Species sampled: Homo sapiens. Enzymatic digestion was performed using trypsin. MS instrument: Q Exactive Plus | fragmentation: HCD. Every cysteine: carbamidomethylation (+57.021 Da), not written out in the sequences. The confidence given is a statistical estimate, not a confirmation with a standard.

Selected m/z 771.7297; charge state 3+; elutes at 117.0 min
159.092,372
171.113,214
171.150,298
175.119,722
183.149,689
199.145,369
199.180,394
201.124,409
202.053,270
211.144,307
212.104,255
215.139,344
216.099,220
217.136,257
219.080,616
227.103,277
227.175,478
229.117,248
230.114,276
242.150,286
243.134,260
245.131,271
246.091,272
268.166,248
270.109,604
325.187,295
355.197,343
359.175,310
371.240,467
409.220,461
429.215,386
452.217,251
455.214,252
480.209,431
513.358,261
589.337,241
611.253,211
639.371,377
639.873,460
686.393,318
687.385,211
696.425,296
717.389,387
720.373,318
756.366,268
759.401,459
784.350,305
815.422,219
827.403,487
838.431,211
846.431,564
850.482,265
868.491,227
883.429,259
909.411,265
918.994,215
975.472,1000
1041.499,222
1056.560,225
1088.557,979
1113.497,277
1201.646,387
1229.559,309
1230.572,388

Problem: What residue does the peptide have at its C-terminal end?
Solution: Arginine, symbol R.

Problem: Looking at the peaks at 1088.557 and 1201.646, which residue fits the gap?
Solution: Measured gap 113.089 versus residue mass 113.084: a match to leucine or isoleucine (L/I).

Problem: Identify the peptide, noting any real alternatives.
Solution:
  AM(ox)PLPEEVTQILEENSDLIR 99%

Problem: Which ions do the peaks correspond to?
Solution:
m/z 975.472: y8
m/z 1088.557: y9
m/z 175.119: y1
m/z 219.080: b2
m/z 846.431: y7
m/z 1201.646: y10
m/z 717.389: y6
m/z 429.215: b4
m/z 784.350: b7
m/z 883.429: b8
m/z 455.214: internal PEEV

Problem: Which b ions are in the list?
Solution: b2, b4, b7 and b8.